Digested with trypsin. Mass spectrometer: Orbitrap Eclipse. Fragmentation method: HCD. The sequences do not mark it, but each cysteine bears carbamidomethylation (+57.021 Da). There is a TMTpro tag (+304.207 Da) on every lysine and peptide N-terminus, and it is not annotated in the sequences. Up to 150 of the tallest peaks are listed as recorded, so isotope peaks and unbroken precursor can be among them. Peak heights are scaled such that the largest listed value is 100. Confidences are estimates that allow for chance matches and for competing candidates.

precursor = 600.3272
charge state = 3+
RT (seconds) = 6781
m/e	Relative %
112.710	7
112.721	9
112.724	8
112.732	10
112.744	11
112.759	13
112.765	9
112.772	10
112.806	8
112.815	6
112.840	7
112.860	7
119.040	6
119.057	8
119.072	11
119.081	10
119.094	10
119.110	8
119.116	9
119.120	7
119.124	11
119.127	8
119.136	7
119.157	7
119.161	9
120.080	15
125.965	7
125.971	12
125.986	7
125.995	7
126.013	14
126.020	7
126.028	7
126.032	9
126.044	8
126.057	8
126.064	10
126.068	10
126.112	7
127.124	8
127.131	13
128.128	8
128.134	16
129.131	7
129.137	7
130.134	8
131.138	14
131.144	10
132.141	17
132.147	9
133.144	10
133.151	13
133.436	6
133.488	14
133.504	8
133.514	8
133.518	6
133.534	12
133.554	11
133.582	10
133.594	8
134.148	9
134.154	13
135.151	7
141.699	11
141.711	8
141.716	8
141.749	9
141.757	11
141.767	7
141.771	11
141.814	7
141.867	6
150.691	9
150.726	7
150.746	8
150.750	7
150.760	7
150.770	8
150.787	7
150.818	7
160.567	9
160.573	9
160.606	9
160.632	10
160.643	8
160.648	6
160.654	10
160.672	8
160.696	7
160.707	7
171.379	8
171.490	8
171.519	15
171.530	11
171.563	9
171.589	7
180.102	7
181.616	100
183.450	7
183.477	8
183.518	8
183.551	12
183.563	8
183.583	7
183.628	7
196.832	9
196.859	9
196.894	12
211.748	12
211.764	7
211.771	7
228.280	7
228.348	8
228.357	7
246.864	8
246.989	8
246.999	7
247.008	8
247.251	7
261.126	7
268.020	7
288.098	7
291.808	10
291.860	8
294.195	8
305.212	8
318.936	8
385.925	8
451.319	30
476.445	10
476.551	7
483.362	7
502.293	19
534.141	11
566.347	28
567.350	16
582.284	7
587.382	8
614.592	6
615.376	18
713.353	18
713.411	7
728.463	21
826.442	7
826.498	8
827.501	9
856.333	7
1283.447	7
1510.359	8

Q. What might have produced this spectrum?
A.
  S(ph)QLLM(ox)LFDK (0.99)

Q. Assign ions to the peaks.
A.
- imm. F, 120.080
- reporter ion, 127.124
- reporter ion, 127.131
- reporter ion, 128.128
- reporter ion, 128.134
- reporter ion, 129.131
- reporter ion, 129.137
- reporter ion, 130.134
- reporter ion, 131.138
- reporter ion, 131.144
- reporter ion, 132.141
- reporter ion, 132.147
- reporter ion, 133.144
- reporter ion, 133.151
- reporter ion, 134.148
- reporter ion, 134.154
- reporter ion, 135.151
- tag ion, 305.212
- y1, 451.319
- b2-H3PO4, 502.293
- y2, 566.347
- y2 M+1, 567.350
- b3-H3PO4, 615.376
- b3, 713.353
- y3, 713.411
- b4-H3PO4, 728.463
- b4, 826.442
- y4, 826.498
- y4 M+1, 827.501